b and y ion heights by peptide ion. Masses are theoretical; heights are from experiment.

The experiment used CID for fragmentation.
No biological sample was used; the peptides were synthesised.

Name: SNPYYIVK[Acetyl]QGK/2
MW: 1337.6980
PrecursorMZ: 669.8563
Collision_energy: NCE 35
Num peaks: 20
202.082 2 b2
299.135 2 b3
332.193 4 y3
462.198 3 b4
502.298 9 y4
568.293 1 b9^2
569.319 100 y9^2
596.803 12 b10^2
601.367 9 y5
625.262 5 b5
626.340 4 y10^2
714.451 11 y6
738.346 5 b6
837.414 6 b7
877.514 10 y7
1007.520 5 b8
1040.578 2 y8
1135.578 3 b9
1137.630 11 y9
1192.600 8 b10

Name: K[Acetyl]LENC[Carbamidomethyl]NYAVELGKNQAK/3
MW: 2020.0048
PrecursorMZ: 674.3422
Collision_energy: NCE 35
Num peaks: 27
284.197 8 b2
413.239 5 b3
444.251 1 y8^2
460.251 2 y4
482.713 4 b7^2
493.785 1 y9^2
518.232 2 b8^2
527.282 2 b4
529.304 1 y10^2
567.766 2 b9^2
588.346 3 y5
610.835 1 y11^2
645.368 6 y6
667.857 1 y12^2
747.872 15 y13^2
758.452 3 y7
801.356 1 b6
804.894 16 y14^2
869.415 100 y15^2
887.495 5 y8
925.957 14 y16^2
937.957 1 b16^2
964.419 1 b7
986.563 3 y9
1035.456 2 b8
1057.600 2 y10
1263.567 1 b10

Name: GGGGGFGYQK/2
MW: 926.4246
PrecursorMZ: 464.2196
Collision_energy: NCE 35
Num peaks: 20
147.113 14 y1
172.072 10 b3
229.093 15 b4
275.171 19 y2
286.115 21 b5
321.666 3 y5^2
350.177 4 y6^2
378.687 7 y7^2
407.198 100 y8^2
433.183 46 b6
435.709 19 y9^2
438.235 13 y3
490.204 3 b7
495.256 75 y4
642.325 36 y5
653.268 16 b8
699.346 37 y6
756.367 23 y7
781.326 37 b9
813.389 16 y8

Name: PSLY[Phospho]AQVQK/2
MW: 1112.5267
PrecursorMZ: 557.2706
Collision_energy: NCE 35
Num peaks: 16
185.092 14 b2
275.171 21 y2
298.176 8 b3
374.240 25 y3
465.228 26 y7^2
502.298 14 y4
508.744 35 y8^2
541.206 46 b4
573.336 47 y5
612.243 17 b5
740.302 46 b6
816.365 83 y6
839.370 48 b7
929.449 100 y7
967.428 38 b8
1016.481 72 y8

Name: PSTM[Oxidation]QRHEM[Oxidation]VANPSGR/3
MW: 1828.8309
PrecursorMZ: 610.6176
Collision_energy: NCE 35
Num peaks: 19
416.225 28 y4
492.222 22 b8^2
530.268 28 y5
557.259 28 y10^2
561.234 11 b5
565.740 22 b9^2
601.305 100 y6
635.309 6 y11^2
650.792 22 b11^2
699.339 17 y12^2
700.374 22 y7
707.814 33 b12^2
772.856 11 y13^2
823.380 28 y14^2
828.367 17 b15^2
847.409 28 y8
854.394 11 b7
866.896 28 y15^2
976.452 67 y9

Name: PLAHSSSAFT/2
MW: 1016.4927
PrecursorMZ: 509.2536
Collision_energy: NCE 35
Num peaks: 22
211.144 3 b2
253.640 4 b5^2
267.134 14 y2
282.181 1 b3
297.156 10 b6^2
338.171 1 y3
340.672 3 b7^2
368.667 2 y7^2
376.190 22 b8^2
404.185 2 y8^2
419.240 12 b4
425.203 3 y4
449.725 100 b9^2
460.727 11 y9^2
593.304 7 b6
599.267 9 y6
680.336 8 b7
736.326 2 y7
751.373 64 b8
807.363 7 y8
898.442 46 b9
920.447 2 y9

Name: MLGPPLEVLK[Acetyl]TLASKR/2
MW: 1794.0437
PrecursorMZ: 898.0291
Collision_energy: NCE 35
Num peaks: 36
302.153 2 b3
303.214 1 y2
390.246 3 y3
399.206 2 b4
461.283 7 y4
479.806 3 y8^2
496.259 2 b5
560.825 1 b10^2
574.367 7 y5
593.861 2 y10^2
609.343 5 b6
611.349 11 b11^2
650.403 2 y11^2
667.891 1 b12^2
675.415 13 y6
698.930 3 y12^2
738.385 8 b7
746.926 3 b14^2
747.456 76 y13^2
775.967 100 y14^2
832.509 14 y15^2
837.454 6 b8
845.520 13 y7
950.538 2 b9
958.604 14 y8
1057.673 11 y9
1120.643 3 b10
1186.715 6 y10
1221.691 1 b11
1299.799 3 y11
1396.852 11 y12
1405.812 2 b13
1492.844 1 b14
1493.905 3 y13
1550.927 3 y14
1620.939 2 b15

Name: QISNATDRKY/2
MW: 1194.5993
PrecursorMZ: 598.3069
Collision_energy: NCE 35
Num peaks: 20
182.081 5 y1
242.150 9 b2
310.176 7 y2
329.182 4 b3
377.198 2 y6^2
434.220 10 y7^2
443.225 3 b4
466.277 100 y3
477.736 32 y8^2
507.770 19 b9^2
514.262 4 b5
534.278 17 y9^2
581.304 47 y4
682.352 39 y5
730.337 27 b7
753.389 21 y6
867.432 16 y7
886.438 10 b8
954.464 80 y8
1067.548 1 y9

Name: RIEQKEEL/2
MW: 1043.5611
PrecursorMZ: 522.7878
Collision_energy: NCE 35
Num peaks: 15
261.145 3 y2
270.192 7 b2
328.198 1 b5^2
390.187 3 y3
392.719 24 b6^2
399.235 40 b3
444.737 2 y7^2
457.241 100 b7^2
527.294 24 b4
646.341 9 y5
655.389 50 b5
775.383 6 y6
784.431 38 b6
888.467 2 y7
913.474 2 b7

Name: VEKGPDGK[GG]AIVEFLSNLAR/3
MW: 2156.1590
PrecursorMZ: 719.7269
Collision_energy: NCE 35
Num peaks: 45
229.118 9 b2
246.156 7 y2
342.172 2 b7^2
357.213 5 b3
359.240 7 y3
410.737 2 y7^2
414.235 3 b4
463.241 4 b8^2
473.283 31 y4
475.259 3 y8^2
498.759 12 b9^2
511.287 1 b5
524.793 6 y9^2
555.301 51 b10^2
560.315 100 y5
581.335 3 y10^2
604.835 45 b11^2
616.854 1 y11^2
626.314 26 b6
669.357 38 b12^2
673.399 61 y6
683.336 4 b7
737.922 2 y12^2
742.891 29 b13^2
766.433 22 y13^2
799.433 41 b14^2
820.468 65 y7
823.947 2 y14^2
842.949 33 b15^2
872.473 8 y15^2
899.970 9 b16^2
900.984 28 y16^2
925.474 11 b8
949.510 69 y8
956.512 33 b17^2
965.031 8 y17^2
992.031 31 b18^2
996.511 11 b9
1029.553 3 y18^2
1048.579 46 y9
1109.595 17 b10
1161.663 8 y10
1208.663 10 b11
1232.700 3 y11
1337.706 1 b12

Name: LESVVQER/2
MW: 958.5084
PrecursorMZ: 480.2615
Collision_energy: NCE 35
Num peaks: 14
175.119 1 y1
243.134 45 b2
304.162 6 y2
330.166 7 b3
359.198 2 y6^2
423.719 2 y7^2
429.234 6 b4
432.220 19 y3
528.303 4 b5
531.289 35 y4
630.357 10 y5
656.361 2 b6
717.389 100 y6
846.432 3 y7

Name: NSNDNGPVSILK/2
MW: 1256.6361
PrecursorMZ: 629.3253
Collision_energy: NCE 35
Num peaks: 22
202.082 13 b2
260.197 26 y2
316.125 4 b3
373.281 21 y3
414.253 11 y8^2
431.152 18 b4
460.313 100 y4
528.788 34 y10^2
545.195 16 b5
559.381 6 y5
572.304 35 y11^2
602.216 11 b6
656.434 30 y6
699.269 3 b7
713.456 61 y7
798.338 16 b8
827.499 52 y8
885.370 4 b9
942.525 44 y9
998.454 12 b10
1056.568 45 y10
1111.538 14 b11